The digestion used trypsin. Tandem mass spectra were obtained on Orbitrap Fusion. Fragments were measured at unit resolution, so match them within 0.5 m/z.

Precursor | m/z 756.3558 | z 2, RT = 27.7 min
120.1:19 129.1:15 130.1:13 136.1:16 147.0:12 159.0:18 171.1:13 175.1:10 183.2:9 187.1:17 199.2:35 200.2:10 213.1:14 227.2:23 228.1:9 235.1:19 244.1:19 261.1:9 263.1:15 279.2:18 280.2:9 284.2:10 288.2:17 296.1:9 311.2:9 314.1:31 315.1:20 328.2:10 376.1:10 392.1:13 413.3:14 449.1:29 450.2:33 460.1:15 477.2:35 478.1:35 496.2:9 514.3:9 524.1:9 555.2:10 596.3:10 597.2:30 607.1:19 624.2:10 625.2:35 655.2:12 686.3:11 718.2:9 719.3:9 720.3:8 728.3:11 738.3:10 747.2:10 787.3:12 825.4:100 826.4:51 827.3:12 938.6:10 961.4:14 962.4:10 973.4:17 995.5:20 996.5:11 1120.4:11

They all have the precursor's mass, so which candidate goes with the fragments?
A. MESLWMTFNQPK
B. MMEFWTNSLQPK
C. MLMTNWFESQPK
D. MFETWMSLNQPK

B. How many b and y ions match? 3 for A, 10 for B, 4 for C and 5 for D.

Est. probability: 0.99
Explained peaks:
ion	m/z
F immonium	120.1
y1-H2O	129.1
y1	147.0
W immonium	159.0
y2-NH3	227.2
a2	235.1
y2	244.1
b2	263.1
b3	392.1
y5-NH3	555.2
y10²⁺	625.2
y6	686.3
precursor-H2O²⁺	747.2
y7	787.3
y8	973.4
y9	1120.4